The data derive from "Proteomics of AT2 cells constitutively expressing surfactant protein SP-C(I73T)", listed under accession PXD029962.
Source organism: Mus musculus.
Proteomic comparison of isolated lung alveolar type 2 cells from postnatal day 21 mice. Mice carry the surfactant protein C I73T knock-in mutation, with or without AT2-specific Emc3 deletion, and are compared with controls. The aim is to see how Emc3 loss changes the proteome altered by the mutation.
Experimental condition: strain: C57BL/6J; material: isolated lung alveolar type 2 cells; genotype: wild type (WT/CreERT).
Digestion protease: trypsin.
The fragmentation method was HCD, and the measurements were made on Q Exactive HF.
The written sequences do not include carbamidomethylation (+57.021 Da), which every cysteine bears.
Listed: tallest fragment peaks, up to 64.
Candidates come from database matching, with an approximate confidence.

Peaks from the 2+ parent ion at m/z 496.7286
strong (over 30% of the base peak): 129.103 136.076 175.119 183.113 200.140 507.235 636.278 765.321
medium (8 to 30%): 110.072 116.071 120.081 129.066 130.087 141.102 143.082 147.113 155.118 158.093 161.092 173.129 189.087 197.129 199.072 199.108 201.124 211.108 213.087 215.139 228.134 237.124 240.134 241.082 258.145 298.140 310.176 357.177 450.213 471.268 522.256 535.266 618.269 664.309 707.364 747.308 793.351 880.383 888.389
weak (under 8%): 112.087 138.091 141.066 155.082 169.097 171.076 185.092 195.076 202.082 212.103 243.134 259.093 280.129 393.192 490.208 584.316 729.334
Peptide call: NLEEGGSMR
Probability correct: 99%
Formula: C38H65N13O16S
Theoretical neutral mass: 991.4393 Da
Share of listed intensity explained: 39%
Cleavages seen: 6 of 8
Species: Mus musculus
Observed mass: 991.443 Da
Order not fixed by the main ion series: N1-L2, S7-M8
Peak assignments:
112.087  R-NH3 immonium
158.093  y1-NH3
175.119  y1
200.140  a2
202.082  internal-GGS
211.108  b2-NH3
228.134  b2
357.177  b3
393.192  y3
450.213  y4
490.208  y5-NH3
507.235  y5
618.269  y6-H2O
636.278  y6
747.308  y7-H2O
765.321  y7